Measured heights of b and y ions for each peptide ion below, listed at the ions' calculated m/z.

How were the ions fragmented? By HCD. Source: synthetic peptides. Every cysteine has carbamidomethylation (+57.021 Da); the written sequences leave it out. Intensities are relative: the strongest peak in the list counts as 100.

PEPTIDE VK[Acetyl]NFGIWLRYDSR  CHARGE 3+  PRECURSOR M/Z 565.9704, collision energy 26
<pre>
{262.151, 13} = y2,
{270.181, 14} = b2,
{384.224, 3} = b3,
{498.257, 2} = y7^2,
{531.293, 1} = b4,
{554.799, 1} = y8^2,
{583.309, 11} = y9^2,
{656.844, 15} = y10^2,
{713.865, 100} = y11^2,
{717.880, 3} = b11^2,
{798.918, 28} = y12^2
</pre>

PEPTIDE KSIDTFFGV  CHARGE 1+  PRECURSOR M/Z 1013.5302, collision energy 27
<pre>
{322.176, 7} = y3,
{329.218, 8} = b3,
{444.245, 37} = b4,
{545.293, 26} = b5,
{570.292, 4} = y5,
{685.319, 3} = y6,
{692.361, 71} = b6,
{798.403, 5} = y7,
{839.430, 100} = b7,
{885.435, 5} = y8,
{896.451, 26} = b8
</pre>

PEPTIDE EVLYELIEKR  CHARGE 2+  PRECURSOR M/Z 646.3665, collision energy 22
<pre>
{175.119, 13} = y1,
{229.118, 58} = b2,
{303.214, 50} = y2,
{342.202, 31} = b3,
{394.237, 2} = y6^2,
{432.257, 16} = y3,
{475.769, 22} = y7^2,
{505.266, 6} = b4,
{532.311, 100} = y8^2,
{545.341, 18} = y4,
{581.845, 13} = y9^2,
{634.308, 6} = b5,
{658.425, 19} = y5,
{747.392, 4} = b6,
{787.467, 20} = y6,
{860.476, 3} = b7,
{950.531, 25} = y7,
{989.519, 6} = b8,
{1063.615, 17} = y8
</pre>

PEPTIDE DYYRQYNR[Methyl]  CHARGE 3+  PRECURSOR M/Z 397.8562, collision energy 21
<pre>
{189.135, 3} = y1,
{279.098, 4} = b2,
{303.178, 4} = y2,
{375.704, 11} = y5^2,
{457.236, 100} = y6^2,
{466.241, 5} = y3,
{538.767, 6} = y7^2,
{594.299, 7} = y4
</pre>

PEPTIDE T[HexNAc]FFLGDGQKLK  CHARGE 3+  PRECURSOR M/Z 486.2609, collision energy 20
<pre>
{147.113, 9} = y1,
{260.197, 15} = y2,
{287.190, 2} = y5^2,
{373.214, 1} = y7^2,
{388.292, 2} = y3,
{429.756, 5} = y8^2,
{503.290, 100} = y9^2,
{573.372, 16} = y5,
{576.824, 12} = y10^2,
{688.399, 6} = y6,
{712.355, 2} = b4,
{745.420, 50} = y7,
{858.504, 23} = y8,
{1005.573, 32} = y9
</pre>

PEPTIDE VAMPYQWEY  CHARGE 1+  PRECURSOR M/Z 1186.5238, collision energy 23
<pre>
{399.206, 1} = b4,
{497.203, 1} = y3,
{562.269, 3} = b5,
{625.262, 10} = y4,
{690.328, 35} = b6,
{876.407, 40} = b7,
{885.378, 100} = y6,
{1005.450, 35} = b8,
{1016.418, 31} = y7,
{1087.455, 1} = y8
</pre>

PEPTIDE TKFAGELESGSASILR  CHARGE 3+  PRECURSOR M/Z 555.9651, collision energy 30
<pre>
{175.119, 12} = y1,
{230.150, 16} = b2,
{244.663, 1} = y4^2,
{280.182, 1} = y5^2,
{288.203, 15} = y2,
{317.663, 1} = b6^2,
{323.698, 2} = y6^2,
{374.205, 4} = b7^2,
{377.218, 5} = b3,
{395.725, 2} = y8^2,
{401.287, 17} = y3,
{438.727, 3} = b8^2,
{448.255, 8} = b4,
{482.243, 1} = b9^2,
{488.319, 77} = y4,
{505.277, 6} = b5,
{559.356, 50} = y5,
{589.788, 15} = b12^2,
{634.320, 47} = b6,
{646.388, 40} = y6,
{703.410, 64} = y7,
{747.404, 34} = b7,
{790.442, 100} = y8,
{876.446, 19} = b8,
{919.484, 21} = y9,
{963.478, 5} = b9,
{1020.500, 5} = b10,
{1032.568, 4} = y10,
{1107.532, 1} = b11,
{1178.569, 4} = b12
</pre>

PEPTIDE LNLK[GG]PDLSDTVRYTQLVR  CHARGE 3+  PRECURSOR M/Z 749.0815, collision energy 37
<pre>
{175.119, 16} = y1,
{228.134, 28} = b2,
{274.187, 1} = y2,
{341.218, 4} = b3,
{515.330, 1} = y4,
{517.809, 1} = y8^2,
{568.333, 20} = y9^2,
{583.356, 1} = b4,
{616.378, 3} = y5,
{625.846, 2} = y10^2,
{669.362, 3} = y11^2,
{725.904, 43} = y12^2,
{779.441, 6} = y6,
{783.418, 7} = y13^2,
{831.944, 100} = y14^2,
{953.013, 8} = y15^2,
{1009.555, 5} = y16^2,
{1135.658, 1} = y9
</pre>